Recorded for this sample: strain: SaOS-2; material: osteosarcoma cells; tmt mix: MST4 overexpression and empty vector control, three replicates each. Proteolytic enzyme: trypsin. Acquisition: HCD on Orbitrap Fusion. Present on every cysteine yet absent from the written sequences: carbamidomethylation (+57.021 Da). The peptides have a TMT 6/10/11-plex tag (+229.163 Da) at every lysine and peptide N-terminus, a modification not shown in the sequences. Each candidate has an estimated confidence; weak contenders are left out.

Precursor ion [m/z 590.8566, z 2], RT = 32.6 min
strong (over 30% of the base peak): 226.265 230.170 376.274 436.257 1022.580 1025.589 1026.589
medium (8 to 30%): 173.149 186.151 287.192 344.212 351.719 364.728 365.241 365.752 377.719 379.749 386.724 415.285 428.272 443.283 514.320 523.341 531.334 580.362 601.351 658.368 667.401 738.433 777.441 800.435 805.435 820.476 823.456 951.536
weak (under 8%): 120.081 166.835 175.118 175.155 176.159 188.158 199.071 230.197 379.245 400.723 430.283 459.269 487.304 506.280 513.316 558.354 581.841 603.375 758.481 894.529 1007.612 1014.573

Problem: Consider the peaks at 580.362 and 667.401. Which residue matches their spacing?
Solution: Spacing 87.039 -> serine (S), residue mass 87.032.

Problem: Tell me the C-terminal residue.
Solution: Lysine, K.

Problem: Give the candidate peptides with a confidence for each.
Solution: GGVASGFK (prob. 0.99)

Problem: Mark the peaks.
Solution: 120.08: imm F, 230.17: intact tag, 287.19: b1, 344.21: b2, 376.27: y1, 415.29: a3, 443.28: b3, 514.32: b4, 523.34: y2, 580.36: y3, 601.35: b5, 658.37: b6, 667.40: y4, 738.43: y5, 777.44: a7, 805.44: b7, 820.48: y6-NH3, 894.53: y7

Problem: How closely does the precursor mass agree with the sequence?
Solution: Expected m/z 590.8582; deviation -2.6 ppm.

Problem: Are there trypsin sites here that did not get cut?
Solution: Zero missed sites.

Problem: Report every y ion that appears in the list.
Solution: y1, y2, y3, y4, y5 and y7.

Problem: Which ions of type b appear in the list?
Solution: b1, b2, b3, b4, b5, b6 and b7.